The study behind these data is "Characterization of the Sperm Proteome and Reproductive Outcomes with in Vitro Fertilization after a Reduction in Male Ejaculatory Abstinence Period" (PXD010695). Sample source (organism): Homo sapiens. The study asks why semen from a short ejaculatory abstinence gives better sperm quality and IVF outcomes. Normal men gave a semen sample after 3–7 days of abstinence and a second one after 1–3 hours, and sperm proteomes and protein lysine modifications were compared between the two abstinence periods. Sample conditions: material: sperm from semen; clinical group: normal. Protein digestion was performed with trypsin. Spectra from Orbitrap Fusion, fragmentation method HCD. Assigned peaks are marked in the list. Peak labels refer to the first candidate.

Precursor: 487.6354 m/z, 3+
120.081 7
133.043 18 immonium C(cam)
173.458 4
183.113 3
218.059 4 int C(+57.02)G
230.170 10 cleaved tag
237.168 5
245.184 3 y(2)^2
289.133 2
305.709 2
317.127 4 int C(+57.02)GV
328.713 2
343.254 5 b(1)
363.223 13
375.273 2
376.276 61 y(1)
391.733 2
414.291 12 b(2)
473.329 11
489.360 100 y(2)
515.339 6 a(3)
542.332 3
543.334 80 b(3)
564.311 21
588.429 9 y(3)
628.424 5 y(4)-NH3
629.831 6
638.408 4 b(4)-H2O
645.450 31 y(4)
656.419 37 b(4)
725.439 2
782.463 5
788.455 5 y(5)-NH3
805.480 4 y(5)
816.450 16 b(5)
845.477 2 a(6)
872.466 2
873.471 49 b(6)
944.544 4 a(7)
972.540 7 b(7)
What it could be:
1. (+229.16)-LAELC(+57.02)GVLK(+229.16) (confidence 99%)
Modified residues: a TMT 6/10/11-plex tag on the N-terminus, carbamidomethylation on C5 and a TMT 6/10/11-plex tag on K9
Matched intensity: 84%
Bonds covered: 8 of 8
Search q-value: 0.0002
Observed mass: 1459.884 Da
Order not fixed by the main ion series: none